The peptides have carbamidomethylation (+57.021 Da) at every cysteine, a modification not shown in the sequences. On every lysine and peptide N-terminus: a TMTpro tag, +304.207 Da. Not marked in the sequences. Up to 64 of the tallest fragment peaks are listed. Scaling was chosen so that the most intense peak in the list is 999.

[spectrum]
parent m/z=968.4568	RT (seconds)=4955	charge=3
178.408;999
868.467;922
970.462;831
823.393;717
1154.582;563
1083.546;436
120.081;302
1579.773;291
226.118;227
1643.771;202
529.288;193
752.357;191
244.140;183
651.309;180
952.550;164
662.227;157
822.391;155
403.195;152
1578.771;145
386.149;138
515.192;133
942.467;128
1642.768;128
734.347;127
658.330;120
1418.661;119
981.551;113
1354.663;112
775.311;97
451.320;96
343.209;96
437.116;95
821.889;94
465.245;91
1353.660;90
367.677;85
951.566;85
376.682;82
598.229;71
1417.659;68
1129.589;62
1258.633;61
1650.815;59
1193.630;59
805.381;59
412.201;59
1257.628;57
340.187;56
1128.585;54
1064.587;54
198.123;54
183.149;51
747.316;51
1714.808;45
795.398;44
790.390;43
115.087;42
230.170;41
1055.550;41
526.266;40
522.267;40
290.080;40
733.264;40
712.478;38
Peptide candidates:
#1 CGETAFIAPQCEM[Oxidation]IPIEW[Oxidation]VCR (prob. 35%)
Measured neutral mass: 2902.349 Da
Annotation: 120.081 imm F, 340.187 int(PIE), 386.149 int(PQC), 437.116 int(CEM[Oxidation]), 465.245 b1, 515.192 int(PQCE), 522.267 b2, 651.309 b3, 662.227 int(PQCEM[Oxidation]), 734.347 b4-H2O, 752.357 b4, 775.311 int(PQCEM[Oxidation]I), 795.398 a5, 805.381 b5-H2O, 823.393 b5, 942.467 a6, 970.462 b6, 1055.550 a7, 1083.546 b7, 1154.582 b8

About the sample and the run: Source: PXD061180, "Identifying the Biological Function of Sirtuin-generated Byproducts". The sample was taken from Homo sapiens. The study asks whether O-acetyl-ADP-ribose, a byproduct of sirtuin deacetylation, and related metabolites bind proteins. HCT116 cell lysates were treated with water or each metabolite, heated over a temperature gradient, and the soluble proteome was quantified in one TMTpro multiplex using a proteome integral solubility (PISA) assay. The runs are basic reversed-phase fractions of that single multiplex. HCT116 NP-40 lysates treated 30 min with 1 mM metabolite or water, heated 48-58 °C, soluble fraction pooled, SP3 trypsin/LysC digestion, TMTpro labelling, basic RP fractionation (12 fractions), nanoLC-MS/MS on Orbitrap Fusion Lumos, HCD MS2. Sample conditions: strain: HCT116; material: cell lysate; extract: soluble fraction after 48-58 °C heat gradient; multiplexed treatments: water control, O-acetyl-ADP-ribose, ADP-ribose, nicotinamide, NAD, AMP (1 mM each). Digestion was done with trypsin. The spectra come from Orbitrap Fusion Lumos, and fragmentation was by HCD.